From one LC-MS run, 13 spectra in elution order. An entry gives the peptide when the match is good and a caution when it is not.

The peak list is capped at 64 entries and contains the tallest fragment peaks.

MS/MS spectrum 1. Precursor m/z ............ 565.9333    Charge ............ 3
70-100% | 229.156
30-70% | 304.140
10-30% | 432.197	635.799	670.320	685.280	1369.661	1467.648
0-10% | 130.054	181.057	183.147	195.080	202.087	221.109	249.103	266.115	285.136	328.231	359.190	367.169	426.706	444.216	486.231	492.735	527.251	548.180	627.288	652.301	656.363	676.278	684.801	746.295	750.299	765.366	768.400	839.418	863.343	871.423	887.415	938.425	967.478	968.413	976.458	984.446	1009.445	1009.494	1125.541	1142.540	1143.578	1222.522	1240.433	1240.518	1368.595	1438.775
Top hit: S(ph)PHQHTLSNSAQVPL
Match confidence: 98%
Neutral mass: 1694.778 Da; Peptide ends: one end was not made by the enzyme
Fragment assignments:
229.156,y2
285.136,b5-H3PO4 2+
304.140,b3-H3PO4
328.231,y3
432.197,b4-H3PO4
492.735,b9-H3PO4 2+
635.799,b12-H3PO4 2+
670.320,b6-H3PO4
676.278,b12-NH3 2+
684.801,b12 2+
863.343,b7-H2O
968.413,b8
984.446,b9-H3PO4
1142.540,b11-H3PO4
1222.522,b11-H2O
1240.518,b11
1368.595,b12
1369.661,b13-H3PO4
1467.648,b13

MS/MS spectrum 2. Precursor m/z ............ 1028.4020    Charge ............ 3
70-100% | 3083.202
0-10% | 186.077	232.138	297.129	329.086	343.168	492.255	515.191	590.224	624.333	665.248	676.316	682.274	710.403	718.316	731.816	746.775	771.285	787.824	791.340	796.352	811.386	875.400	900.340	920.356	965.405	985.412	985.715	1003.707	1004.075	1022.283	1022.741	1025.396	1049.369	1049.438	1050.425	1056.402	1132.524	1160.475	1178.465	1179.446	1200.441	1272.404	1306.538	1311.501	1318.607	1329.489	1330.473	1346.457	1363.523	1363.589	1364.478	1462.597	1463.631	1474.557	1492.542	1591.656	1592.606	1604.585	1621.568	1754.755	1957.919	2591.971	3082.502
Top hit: RADFGEDEEEQGVEYGNEEC(gsh)PYGR
Match confidence: 90%
Neutral mass: 3082.184 Da
Fragment assignments:
232.138,y2
343.168,b3
492.255,y4
515.191,y6 2+
665.248,y9 2+
676.316,b6
682.274,b12 2+
731.816,b13 2+
746.775,y10 2+
787.824,b14-NH3 2+
791.340,b7
900.340,y5
920.356,b8
1022.741,p-NH3 3+
1049.438,b9
1178.465,b10
1306.538,b11
1329.489,y9
1363.523,b12
1462.597,b13
1474.557,y10-H2O
1492.542,y10
1591.656,b14
1604.585,y11-NH3
1621.568,y11
2591.971,b20
3083.202,p

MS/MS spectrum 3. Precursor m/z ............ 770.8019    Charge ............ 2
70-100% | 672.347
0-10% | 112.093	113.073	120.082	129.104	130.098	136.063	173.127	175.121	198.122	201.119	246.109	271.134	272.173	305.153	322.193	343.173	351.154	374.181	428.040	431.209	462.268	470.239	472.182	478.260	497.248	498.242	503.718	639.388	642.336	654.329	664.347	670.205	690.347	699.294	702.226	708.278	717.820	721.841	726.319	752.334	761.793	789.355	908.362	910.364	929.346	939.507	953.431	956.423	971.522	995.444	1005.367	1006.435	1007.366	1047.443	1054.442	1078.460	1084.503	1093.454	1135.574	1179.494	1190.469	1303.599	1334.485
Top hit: FSS(ph)GENLNNFSGTS
Match confidence: 35%
Alternative assignments: FS(ph)SGENLNNFSGTS (30%)
Neutral mass: 1539.589 Da
Fragment assignments, assuming the first:
120.082,imm. F
246.109,y3-H2O
351.154,y4
702.226,b6
726.319,y7
761.793,p-H2O 2+
929.346,b8
953.431,y9
1179.494,b11-H3PO4
1190.469,b10
1334.485,b12

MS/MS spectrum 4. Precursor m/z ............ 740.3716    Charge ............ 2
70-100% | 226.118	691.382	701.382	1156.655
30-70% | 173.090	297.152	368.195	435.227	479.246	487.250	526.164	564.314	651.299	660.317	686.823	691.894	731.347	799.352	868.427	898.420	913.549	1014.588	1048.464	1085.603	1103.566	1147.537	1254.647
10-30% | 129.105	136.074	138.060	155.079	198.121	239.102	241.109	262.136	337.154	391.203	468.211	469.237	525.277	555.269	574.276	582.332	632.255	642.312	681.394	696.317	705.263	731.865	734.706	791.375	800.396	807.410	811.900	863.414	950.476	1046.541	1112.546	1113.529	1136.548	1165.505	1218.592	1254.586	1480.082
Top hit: PQAATLVSAES(ph)VVK
Match confidence: 80%
Alternative assignments: PQAATLVS(ph)AESVVK (10%)
Neutral mass: 1478.729 Da
Fragment assignments, assuming the first:
155.079,int(AT-H2O)
173.090,int(AT)
198.121,a2
226.118,b2
297.152,b3
368.195,b4
469.237,b5
564.314,b6-H2O
582.332,b6
681.394,b7
691.382,p-H3PO4 2+
701.382,y7-H3PO4
731.865,p-NH3 2+
799.352,y7
898.420,y8
913.549,y9-H3PO4
950.476,b10-H2O
1014.588,y10-H3PO4
1085.603,y11-H3PO4
1112.546,y10
1156.655,y12-H3PO4
1254.647,y12

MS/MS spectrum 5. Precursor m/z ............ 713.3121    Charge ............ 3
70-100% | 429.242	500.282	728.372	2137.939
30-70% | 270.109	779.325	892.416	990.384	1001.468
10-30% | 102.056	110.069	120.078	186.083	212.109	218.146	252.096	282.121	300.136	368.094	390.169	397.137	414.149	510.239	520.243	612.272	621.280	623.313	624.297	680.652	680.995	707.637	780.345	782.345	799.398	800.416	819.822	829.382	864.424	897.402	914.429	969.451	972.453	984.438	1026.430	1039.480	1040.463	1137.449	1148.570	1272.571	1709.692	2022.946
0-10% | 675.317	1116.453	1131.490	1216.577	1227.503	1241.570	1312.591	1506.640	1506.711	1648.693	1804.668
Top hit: S(ph)AELSGHDIFSDANNAPNAK
Match confidence: 99%
Neutral mass: 2136.914 Da
Fragment assignments:
110.069,imm. H
218.146,y2
270.109,b3-H3PO4
282.121,int(SGH)
390.169,b8-H3PO4 2+
429.242,y4
500.282,y5
520.243,b10-H3PO4 2+
621.280,b12-H3PO4 2+
680.652,p-H3PO4 3+
707.637,p-NH3 3+
728.372,y7
779.325,b8-H3PO4
799.398,y8
819.822,b15 2+
829.382,y16 2+
892.416,b9-H3PO4
897.402,y9-NH3
914.429,y9
984.438,y10-NH3
990.384,b9
1001.468,y10
1039.480,b10-H3PO4
1131.490,y11-NH3
1137.449,b10
1312.591,b13-H3PO4
1709.692,b16

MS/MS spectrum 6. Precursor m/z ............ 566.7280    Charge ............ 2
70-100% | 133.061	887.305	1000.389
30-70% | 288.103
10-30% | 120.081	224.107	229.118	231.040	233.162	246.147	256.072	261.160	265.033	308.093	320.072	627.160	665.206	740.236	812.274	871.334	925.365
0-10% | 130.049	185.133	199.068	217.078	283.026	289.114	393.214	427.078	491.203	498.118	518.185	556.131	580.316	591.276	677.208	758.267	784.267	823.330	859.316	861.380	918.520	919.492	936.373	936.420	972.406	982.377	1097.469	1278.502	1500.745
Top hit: DT(ph)WAWFLN
Match confidence: 90%
Neutral mass: 1131.441 Da; Peptide ends: one end was not made by the enzyme
Fragment assignments:
120.081,imm. F
133.061,y1
199.068,b2-H3PO4
229.118,y2-NH3
233.162,int(FL-CO)
246.147,y2
261.160,int(FL)
393.214,y3
740.236,b5
859.316,a6
887.305,b6
982.377,b7-H2O
1000.389,b7

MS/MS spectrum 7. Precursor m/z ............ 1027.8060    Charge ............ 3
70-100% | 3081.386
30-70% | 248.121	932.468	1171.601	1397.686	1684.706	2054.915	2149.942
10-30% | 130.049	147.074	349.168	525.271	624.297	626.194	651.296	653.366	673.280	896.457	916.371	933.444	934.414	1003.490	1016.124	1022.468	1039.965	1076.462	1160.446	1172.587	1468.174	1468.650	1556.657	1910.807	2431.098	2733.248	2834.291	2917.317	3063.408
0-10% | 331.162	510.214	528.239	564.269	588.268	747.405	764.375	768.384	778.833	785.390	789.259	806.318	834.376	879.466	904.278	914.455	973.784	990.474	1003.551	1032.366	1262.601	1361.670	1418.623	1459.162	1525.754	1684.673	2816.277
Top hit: TSEDLY(ph)DQKPAEVQPEPAAPALSSGATTQ
Match confidence: 80%
Alternative assignments: T(ph)SEDLYDQKPAEVQPEPAAPALSSGATTQ (10%); TS(ph)EDLYDQKPAEVQPEPAAPALSSGATTQ (10%)
Neutral mass: 3080.396 Da
Fragment assignments, assuming the first:
130.049,y1-NH3
147.074,y1
248.121,y2
331.162,y3-H2O
349.168,y3
525.271,int(PAEVQ)
528.239,b5-H2O
564.269,y6
651.296,y7
764.375,y8
778.833,b13 2+
789.259,b6
914.455,y10-H2O
932.468,y10
1003.490,y11
1032.366,b8
1039.965,b18 2+
1160.446,b9
1171.601,y13
1397.686,y15
1459.162,b28-H2O 2+
1468.174,b28 2+
1525.754,y16
1556.657,b13
1684.706,b14
1910.807,b16
2149.942,b19
2431.098,b22
2733.248,b26
2816.277,b27-H2O
2834.291,b27
2917.317,b28-H2O
3081.386,p

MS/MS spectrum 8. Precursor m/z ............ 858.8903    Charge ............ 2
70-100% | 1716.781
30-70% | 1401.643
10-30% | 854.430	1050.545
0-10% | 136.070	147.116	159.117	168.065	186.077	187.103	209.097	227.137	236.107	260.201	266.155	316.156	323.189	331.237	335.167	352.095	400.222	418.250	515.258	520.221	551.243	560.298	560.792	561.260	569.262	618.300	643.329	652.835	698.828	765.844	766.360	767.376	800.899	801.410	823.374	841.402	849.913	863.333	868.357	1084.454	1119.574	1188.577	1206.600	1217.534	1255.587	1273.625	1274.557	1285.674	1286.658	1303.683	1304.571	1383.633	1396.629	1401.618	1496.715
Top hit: SVEPSS(ph)PVSSYADALK
Match confidence: 99%
Neutral mass: 1715.766 Da; Peptide ends: one end was not made by the enzyme
Fragment assignments:
260.201,y2
316.156,b3
331.237,y3
352.095,int(PSS(ph))
560.298,y11-H3PO4 2+
569.262,b6-H3PO4
765.844,y14 2+
854.430,y8
1050.545,y10
1119.574,y11-H3PO4
1206.600,y12-H3PO4
1217.534,y11
1304.571,y12
1383.633,y13-H2O
1401.618,y13
1716.781,p

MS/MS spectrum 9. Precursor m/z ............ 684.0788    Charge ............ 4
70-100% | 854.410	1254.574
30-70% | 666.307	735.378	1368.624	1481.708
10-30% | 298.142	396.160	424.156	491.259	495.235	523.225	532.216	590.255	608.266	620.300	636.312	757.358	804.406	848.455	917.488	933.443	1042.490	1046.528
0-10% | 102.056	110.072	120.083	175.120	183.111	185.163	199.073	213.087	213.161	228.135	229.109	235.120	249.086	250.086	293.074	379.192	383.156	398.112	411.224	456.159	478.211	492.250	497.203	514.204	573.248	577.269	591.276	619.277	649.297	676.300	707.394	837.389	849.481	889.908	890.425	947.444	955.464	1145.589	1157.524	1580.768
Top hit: no peptide assigned
Neutral mass: 2732.286 Da

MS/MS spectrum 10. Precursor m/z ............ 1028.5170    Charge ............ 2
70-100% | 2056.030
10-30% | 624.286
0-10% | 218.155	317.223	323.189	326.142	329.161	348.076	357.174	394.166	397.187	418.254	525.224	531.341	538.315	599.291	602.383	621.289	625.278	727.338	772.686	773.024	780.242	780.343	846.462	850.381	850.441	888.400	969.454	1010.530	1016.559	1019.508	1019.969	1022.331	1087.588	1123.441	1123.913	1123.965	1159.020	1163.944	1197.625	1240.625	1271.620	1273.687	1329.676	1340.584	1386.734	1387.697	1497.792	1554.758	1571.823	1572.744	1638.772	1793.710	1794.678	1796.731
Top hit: N(deam)GLAQGQGGNAAGIDEALTVAK
Match confidence: 90%
Neutral mass: 2055.019 Da
Fragment assignments:
317.223,y3
357.174,b4
525.224,b6-NH3
531.341,y5
602.383,y6
727.338,b8
846.462,y8
850.441,y18 2+
969.454,b11
1016.559,y10
1019.508,p-H2O 2+
1087.588,y11
1329.676,y14
1386.734,y15
1554.758,y17-NH3
1571.823,y17
1638.772,b18
2056.030,p

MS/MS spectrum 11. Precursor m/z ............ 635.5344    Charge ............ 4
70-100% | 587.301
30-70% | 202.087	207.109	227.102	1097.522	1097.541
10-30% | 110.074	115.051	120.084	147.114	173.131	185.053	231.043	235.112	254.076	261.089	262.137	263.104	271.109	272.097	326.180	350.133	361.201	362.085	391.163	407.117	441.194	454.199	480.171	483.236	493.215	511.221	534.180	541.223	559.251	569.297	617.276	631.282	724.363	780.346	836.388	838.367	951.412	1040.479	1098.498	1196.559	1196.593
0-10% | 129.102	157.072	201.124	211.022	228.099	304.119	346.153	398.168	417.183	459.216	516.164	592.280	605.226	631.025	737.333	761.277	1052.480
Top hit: SNSFDAIVC(gsh)TVGGGTTHPEVDK
Match confidence: 35%
Neutral mass: 2538.108 Da
Fragment assignments:
110.074,imm. H
120.084,imm. F
129.102,y1-H2O
147.114,y1
185.053,b2-NH3
262.137,y2
271.109,b3-H2O
350.133,int(SFD)
483.236,y9-H2O 2+
534.180,b5-NH3
569.297,y5-H2O
587.301,y5
605.226,b6-NH3
631.025,p-H2O 4+
631.282,p-NH3 4+
724.363,y6
1052.480,y18 2+
1097.522,y11
1196.593,y12

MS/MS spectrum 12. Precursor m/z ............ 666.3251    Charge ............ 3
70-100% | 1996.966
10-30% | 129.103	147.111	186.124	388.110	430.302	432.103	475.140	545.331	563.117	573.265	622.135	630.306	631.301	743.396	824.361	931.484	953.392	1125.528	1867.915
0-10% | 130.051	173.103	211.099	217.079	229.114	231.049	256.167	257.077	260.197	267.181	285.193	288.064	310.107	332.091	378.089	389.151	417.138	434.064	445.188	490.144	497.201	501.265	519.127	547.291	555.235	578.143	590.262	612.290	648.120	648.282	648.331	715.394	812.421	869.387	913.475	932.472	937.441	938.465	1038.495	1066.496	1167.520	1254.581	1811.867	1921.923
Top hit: GKVESELSTIC(gsh)DGILK
Match confidence: 90%
Neutral mass: 1995.953 Da
Fragment assignments:
129.103,y1-H2O
147.111,y1
186.124,b2
260.197,y2
267.181,b3-H2O
285.193,b3
430.302,y4
501.265,b5
545.331,y5
612.290,b6-H2O
630.306,b6
743.396,b7
812.421,b8-H2O
869.387,b14 2+
913.475,b9-H2O
931.484,b9
953.392,y6
1066.496,y7
1167.520,y8
1254.581,y9
1811.867,y14
1921.923,y15-H2O
1996.966,p

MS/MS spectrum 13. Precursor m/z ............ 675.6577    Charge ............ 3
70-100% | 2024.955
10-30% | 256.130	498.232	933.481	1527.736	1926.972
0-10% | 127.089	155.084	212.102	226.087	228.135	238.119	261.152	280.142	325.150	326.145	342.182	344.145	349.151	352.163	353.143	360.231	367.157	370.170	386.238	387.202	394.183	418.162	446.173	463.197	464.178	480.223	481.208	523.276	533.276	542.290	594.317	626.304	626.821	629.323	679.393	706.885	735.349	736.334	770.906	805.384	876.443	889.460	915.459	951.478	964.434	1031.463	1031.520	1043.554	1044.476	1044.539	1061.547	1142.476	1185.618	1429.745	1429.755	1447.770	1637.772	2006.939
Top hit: PGTNQPGTLQGGGT(ph)RYVGGK
Match confidence: 90%
Neutral mass: 2023.951 Da
Fragment assignments:
127.089,a2
155.084,b2
228.135,a3
238.119,b3-H2O
256.130,b3
261.152,y3
352.163,b4-H2O
353.143,b4-NH3
370.170,b4
480.223,b5-H2O
481.208,b5-NH3
498.232,b5
679.393,y6
735.349,b8-H2O
736.334,b8-NH3
915.459,y19-H3PO4 2+
933.481,y10-H3PO4
1031.463,y10
1061.547,y11-H3PO4
1429.755,y15-H3PO4
1527.736,y15
1637.772,y16-H2O
2024.955,p

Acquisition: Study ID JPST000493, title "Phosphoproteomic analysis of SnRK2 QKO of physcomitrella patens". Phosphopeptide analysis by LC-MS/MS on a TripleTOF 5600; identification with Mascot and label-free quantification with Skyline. Conditions of this sample: organism: Physcomitrella patens. The protease used was trypsin. The instrument was TripleTOF 5600.